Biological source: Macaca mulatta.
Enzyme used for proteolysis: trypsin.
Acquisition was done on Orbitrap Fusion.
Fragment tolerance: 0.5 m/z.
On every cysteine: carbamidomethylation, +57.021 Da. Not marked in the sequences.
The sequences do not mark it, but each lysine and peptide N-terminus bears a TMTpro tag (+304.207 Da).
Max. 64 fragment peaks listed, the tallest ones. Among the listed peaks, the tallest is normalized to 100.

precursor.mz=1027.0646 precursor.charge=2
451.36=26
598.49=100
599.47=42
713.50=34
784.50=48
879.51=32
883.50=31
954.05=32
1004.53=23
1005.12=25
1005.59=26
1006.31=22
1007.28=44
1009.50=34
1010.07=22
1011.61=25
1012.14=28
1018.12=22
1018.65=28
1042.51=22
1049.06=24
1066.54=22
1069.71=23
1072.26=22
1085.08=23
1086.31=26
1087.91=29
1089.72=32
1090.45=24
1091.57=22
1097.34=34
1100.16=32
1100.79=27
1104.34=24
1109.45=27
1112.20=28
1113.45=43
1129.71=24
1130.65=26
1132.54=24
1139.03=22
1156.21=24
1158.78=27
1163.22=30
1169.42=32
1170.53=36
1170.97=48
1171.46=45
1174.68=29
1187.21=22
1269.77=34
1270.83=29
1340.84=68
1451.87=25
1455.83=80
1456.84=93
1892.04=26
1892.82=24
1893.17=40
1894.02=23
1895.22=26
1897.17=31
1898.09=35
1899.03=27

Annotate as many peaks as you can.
{"451.36": "y1", "598.49": "y2", "713.50": "y3", "784.50": "y4", "883.50": "y5", "1011.61": "y6", "1174.68": "y7", "1451.87": "y9", "879.51": "b5", "1042.51": "b6", "1269.77": "b8", "1340.84": "b9", "1455.83": "b10", "1018.12": "prec-H2O++", "599.47": "y2 isotope", "1270.83": "b8 isotope"}

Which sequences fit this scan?
PSINYYQVADFK (secure)

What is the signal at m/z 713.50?
The peak at m/z 713.50 comes from y3, that is, the last 3 residues (DFK), charge 1+.

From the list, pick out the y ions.
y1, y2, y3, y4, y5, y6, y7 and y9.

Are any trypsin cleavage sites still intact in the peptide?
None present.